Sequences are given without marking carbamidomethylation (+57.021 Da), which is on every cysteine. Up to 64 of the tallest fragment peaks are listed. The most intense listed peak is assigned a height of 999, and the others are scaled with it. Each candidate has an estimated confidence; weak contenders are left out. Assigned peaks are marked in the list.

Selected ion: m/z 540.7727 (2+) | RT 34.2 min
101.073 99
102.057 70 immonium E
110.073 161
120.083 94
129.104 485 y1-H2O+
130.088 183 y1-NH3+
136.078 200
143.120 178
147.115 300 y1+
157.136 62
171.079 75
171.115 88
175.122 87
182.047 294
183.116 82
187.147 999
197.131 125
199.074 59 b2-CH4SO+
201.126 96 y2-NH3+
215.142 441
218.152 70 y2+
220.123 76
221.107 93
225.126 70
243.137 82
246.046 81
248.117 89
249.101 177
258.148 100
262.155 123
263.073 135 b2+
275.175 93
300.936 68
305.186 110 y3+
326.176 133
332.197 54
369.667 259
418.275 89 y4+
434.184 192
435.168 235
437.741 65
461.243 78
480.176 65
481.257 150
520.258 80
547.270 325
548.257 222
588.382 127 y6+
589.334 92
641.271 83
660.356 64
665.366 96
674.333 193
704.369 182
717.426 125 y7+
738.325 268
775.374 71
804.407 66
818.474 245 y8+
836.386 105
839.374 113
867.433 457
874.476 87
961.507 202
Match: DM(+15.99)TEAVLSAK
P(correct): 90%
Modifications: oxidation on M2 | Formula: C44H77N11O18S | Calculated mass: 1079.5169 Da | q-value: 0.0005 | From protein: UDP-N-acetylmuramoyl-tripeptide--D-alanyl-D-alanine ligase (murF, A0A7Z8G501) | Protein positions: 120-129 | Measured neutral mass: 1079.531 Da | Order taken from the database: D1-M2, A5-V6

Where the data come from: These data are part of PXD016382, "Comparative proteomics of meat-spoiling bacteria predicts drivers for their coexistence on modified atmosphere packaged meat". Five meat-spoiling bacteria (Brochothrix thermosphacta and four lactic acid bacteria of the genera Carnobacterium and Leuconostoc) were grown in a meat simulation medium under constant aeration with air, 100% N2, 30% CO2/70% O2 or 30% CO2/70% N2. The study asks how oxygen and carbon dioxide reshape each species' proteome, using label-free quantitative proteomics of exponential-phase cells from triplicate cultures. The digest was prepared with trypsin. Mass spectrometer Q Exactive HF-X, fragmentation HCD.